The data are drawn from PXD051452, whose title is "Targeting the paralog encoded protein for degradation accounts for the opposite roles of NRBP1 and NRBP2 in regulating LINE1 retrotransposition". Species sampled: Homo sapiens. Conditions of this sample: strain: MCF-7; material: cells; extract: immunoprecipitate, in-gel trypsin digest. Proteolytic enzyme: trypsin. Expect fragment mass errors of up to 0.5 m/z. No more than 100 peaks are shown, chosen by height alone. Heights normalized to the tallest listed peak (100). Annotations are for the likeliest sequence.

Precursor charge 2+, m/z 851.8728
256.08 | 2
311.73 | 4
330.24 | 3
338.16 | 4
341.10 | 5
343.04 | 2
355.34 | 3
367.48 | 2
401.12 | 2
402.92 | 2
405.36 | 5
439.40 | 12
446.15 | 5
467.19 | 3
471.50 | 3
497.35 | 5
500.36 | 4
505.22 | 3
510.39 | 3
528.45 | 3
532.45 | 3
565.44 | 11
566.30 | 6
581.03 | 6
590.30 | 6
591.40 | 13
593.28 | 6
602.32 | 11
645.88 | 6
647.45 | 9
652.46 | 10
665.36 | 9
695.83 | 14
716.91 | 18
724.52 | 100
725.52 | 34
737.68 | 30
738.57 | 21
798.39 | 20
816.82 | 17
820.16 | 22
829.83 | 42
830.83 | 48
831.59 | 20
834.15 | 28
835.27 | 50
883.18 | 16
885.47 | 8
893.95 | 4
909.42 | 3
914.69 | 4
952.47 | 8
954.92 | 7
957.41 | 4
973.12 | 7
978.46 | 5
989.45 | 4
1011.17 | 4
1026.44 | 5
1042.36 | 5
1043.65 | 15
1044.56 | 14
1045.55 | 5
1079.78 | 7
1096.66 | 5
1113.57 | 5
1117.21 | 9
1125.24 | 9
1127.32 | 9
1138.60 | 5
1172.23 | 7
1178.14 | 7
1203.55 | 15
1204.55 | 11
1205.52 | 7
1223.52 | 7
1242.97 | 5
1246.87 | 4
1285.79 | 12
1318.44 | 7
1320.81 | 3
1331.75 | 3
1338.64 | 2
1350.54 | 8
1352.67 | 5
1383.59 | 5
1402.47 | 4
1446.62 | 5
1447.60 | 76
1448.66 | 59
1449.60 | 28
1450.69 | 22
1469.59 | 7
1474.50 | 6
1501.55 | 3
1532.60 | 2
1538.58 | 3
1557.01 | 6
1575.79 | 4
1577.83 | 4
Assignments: y5 at 565.44, y8 +SAC[+57.0215] at 883.18, y9 +C[+57.0215] at 1043.65, y10 +C[+57.0215] at 1203.55, y10++ at 602.32, y11 +F at 1350.54, y12 +P at 1447.60, y12++ at 724.52, y13 +K at 1575.79, b2 +[+26.0157]-TK at 256.08, b4 +PF at 500.36, b6 +C[+57.0215]C[+57.0215] at 820.16, b8 +SA at 978.46, b9 +C[+57.0215] at 1138.60, b12 +PFS at 1469.59, y9-NH3 at 1026.44, b13-H2O at 1538.58, y5 iso1 at 566.30, y10 iso1 at 1204.55, y12 iso1 at 1448.66
Likeliest peptide: [+26.0157]-TKPFC[+57.0215]C[+57.0215]SAC[+57.0215]PFSSK (very likely, 85%)
PTMs: an acetaldehyde adduct on the N-terminus, carbamidomethylation on C5, carbamidomethylation on C6 and carbamidomethylation on C9
Bond coverage: 9 of 13
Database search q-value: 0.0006
Residues whose order the peaks leave open: S7-A8, P10-S12, S13-K14